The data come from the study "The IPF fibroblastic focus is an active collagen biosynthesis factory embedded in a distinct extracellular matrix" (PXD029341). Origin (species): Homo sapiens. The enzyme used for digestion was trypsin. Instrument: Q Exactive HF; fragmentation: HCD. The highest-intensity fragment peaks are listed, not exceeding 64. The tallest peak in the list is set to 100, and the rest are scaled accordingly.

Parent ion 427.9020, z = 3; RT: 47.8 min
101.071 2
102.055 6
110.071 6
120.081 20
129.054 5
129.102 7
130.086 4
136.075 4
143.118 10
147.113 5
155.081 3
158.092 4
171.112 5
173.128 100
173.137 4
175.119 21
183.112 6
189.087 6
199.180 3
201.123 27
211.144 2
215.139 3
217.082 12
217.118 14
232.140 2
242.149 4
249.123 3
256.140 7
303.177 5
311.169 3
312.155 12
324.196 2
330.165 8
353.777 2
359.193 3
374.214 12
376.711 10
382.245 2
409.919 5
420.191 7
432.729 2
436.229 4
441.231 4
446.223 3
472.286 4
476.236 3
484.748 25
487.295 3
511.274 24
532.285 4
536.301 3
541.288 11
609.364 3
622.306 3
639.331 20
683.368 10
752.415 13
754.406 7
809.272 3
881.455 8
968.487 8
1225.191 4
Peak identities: 101.071 = imm Q, 102.055 = imm E, 110.071 = imm H, 158.092 = y1-17, 173.128 = a2, 175.119 = y1, 183.112 = b2-18, 189.087 = int. SE-28, 201.123 = b2, 217.082 = int. SE, 242.149 = int. LQ, 256.140 = y4(2+), 303.177 = y2, 312.155 = int. LSE-18, 330.165 = int. LSE, 374.214 = y3, 376.711 = y6(2+), 441.231 = y7(2+), 476.236 = y8-17(2+), 484.748 = y8(2+), 511.274 = y4, 532.285 = y9-18(2+), 541.288 = y9(2+), 622.306 = y5-17, 639.331 = y5, 752.415 = y6, 881.455 = y7, 968.487 = y8
Proposed peptides:
1. SLLSELQHAQR | 0.99
Formula: C54H92N18O18; Precursor error: +0.4 ppm; Cleavages seen: 9 of 10; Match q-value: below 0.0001; From protein: Guanylate-binding protein 5 (GBP5, Q96PP8); Observed mass: 1280.684 Da